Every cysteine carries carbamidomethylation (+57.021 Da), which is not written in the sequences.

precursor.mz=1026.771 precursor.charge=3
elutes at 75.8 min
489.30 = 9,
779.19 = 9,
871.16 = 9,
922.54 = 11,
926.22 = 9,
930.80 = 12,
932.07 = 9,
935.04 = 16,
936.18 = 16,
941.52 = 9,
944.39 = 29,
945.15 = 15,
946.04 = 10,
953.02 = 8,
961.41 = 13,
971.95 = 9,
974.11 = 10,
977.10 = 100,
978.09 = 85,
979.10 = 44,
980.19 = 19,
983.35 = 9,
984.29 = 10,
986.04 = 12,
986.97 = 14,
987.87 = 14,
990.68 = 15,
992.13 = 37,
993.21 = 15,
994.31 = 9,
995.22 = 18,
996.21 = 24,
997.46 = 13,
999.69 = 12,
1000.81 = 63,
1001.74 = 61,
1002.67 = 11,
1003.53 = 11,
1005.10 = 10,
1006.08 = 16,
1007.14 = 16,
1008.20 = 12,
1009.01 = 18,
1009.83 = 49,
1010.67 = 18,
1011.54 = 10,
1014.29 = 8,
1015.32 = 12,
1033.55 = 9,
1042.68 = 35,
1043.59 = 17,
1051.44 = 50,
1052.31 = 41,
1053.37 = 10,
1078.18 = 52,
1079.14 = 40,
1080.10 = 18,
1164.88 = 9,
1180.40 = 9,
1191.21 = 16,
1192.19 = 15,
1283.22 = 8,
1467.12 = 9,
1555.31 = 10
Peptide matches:
  M[Oxidation]SLWYEHMGMLDDDFLTPESEECVK, probability 40%
  MSLWYEHM[Oxidation]GMLDDDFLTPESEECVK, probability 35%
  MSLWYEHMGM[Oxidation]LDDDFLTPESEECVK, probability 15%
The peaks do not settle the modification site.
Measured neutral mass: 3077.291 Da
Explained peaks under the best match: y_8 at 977.10 | b_16^2+ at 1000.81 | y_9 at 1078.18 | b_17^2+ at 1051.44 | y_9 M+1 at 1079.14 | b_15^2+ at 944.39 | y_10 or y_20^2+ at 1191.21

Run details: Protein cleavage by trypsin. The data were collected using CID fragmentation. Low-resolution MS/MS; allow 0.5 m/z on fragment masses.